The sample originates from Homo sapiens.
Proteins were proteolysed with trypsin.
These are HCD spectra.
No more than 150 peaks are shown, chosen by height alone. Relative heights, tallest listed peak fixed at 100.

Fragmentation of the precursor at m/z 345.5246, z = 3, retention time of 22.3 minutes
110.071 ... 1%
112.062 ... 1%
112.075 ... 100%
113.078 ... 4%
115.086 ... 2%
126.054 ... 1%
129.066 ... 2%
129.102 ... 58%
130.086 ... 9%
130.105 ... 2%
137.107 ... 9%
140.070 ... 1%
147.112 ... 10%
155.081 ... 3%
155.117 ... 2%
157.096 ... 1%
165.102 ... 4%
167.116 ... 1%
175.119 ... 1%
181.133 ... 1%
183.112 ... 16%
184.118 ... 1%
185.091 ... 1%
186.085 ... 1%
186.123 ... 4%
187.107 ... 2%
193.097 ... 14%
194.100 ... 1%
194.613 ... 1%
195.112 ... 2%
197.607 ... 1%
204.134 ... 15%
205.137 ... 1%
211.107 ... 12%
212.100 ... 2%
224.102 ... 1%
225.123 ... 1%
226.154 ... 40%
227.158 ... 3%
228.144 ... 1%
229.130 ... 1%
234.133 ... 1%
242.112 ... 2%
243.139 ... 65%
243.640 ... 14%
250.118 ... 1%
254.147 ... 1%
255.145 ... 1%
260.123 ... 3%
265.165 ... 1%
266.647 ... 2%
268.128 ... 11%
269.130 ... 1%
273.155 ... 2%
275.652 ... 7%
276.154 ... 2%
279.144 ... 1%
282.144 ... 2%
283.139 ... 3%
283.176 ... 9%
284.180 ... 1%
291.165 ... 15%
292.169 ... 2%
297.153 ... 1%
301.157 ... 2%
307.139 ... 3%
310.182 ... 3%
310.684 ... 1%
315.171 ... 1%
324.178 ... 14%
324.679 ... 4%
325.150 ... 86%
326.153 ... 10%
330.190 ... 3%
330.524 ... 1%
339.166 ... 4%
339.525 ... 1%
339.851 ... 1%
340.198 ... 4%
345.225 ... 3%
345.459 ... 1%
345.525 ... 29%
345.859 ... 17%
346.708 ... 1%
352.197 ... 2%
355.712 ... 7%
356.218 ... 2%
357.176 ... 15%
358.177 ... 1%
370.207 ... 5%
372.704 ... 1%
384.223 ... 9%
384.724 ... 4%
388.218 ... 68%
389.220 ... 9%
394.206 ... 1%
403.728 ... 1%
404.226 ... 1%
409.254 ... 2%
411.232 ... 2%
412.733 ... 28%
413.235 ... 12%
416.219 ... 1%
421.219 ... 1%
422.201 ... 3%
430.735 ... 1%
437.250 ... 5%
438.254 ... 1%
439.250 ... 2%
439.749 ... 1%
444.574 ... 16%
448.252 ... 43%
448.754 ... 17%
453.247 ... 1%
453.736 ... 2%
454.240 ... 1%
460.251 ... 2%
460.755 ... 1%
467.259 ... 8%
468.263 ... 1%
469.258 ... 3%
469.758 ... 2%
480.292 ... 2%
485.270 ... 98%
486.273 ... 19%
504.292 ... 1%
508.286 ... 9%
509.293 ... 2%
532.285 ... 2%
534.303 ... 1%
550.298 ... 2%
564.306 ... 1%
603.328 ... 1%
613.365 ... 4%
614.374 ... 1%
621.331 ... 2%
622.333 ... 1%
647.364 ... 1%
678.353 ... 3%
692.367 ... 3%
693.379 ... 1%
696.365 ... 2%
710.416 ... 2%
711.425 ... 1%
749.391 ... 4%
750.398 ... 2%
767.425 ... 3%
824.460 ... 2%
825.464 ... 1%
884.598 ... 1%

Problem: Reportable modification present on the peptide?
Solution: Yes (acetylation on the N-terminus).

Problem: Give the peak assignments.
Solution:
a1 112.08
y5 485.27
b4 325.15
y4 388.22
y5^2+ 243.14
y1-H2O 129.10
y10^2+ 448.25
internal PK 226.15
precursor^3+ 345.53
y9^2+ 412.73
y5 13C 486.27
y10^2+ 13C 448.75
precursor^3+ 13C 345.86
a2 183.11
y2 204.13
y3 291.17
b7^2+ 324.18
y5^2+ 13C 243.64
b2-H2O 193.10
b2 211.11
y9^2+ 13C 413.24
b3 268.13
b4 13C 326.15
y1 147.11
y8^2+ 384.22
y1-NH3 130.09
internal GPK 283.18
y4 13C 389.22
y5-H2O 467.26
b6^2+ 275.65
y7^2+ 355.71
y4-H2O 370.21
b7^2+ 13C 324.68
internal GGPK 340.20
internal PPSG 339.17
y2-H2O 186.12
a1 13C 113.08
y6 613.37
y8^2+ 13C 384.72
internal AGGP 283.14
b4-H2O 307.14
internal GP 155.08
b5 422.20
internal PK 13C 227.16
b6-H2O^2+ 266.65
internal GGP 212.10
y1-H2O 13C 130.11
internal PPS 282.14
internal AG 129.07
b6 550.30
y7 710.42
y2-NH3 187.11
y9 824.46
internal PSG 242.11
y3-H2O 273.16
y10-H2O^2+ 439.25
b6^2+ 13C 276.15
internal PP 195.11
y3 13C 292.17
b6-H2O 532.29
internal PS 185.09
a5 394.21
b3-H2O 250.12
y4^2+ 194.61
precursor-NH3^3+ 339.85
y5-H2O^2+ 234.13
internal PS-CO 157.10
internal PSG-H2O 224.10
b8^2+ 372.70
b1 140.07
b3 13C 269.13
y9-H2O^2+ 403.73
internal PP-CO 167.12
internal AGG 186.09
y6 13C 614.37
b7-H2O^2+ 315.17
b2-H2O 13C 194.10
y7 13C 711.43
internal GPK 13C 284.18
y5-H2O 13C 468.26
y2 13C 205.14
y9-H2O^2+ 13C 404.23
precursor-H2O^3+ 339.53
a2 13C 184.12
y10-H2O^2+ 13C 439.75
y9 13C 825.46
b9^2+ 416.22
a4 297.15

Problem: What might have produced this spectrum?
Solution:
  [+42.0106]-PAGGPKPPSGK	very high, 99%

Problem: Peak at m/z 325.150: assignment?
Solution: m/z 325.150 is labelled b4, which refers to the first 4 residues (PAGG), charge 1+.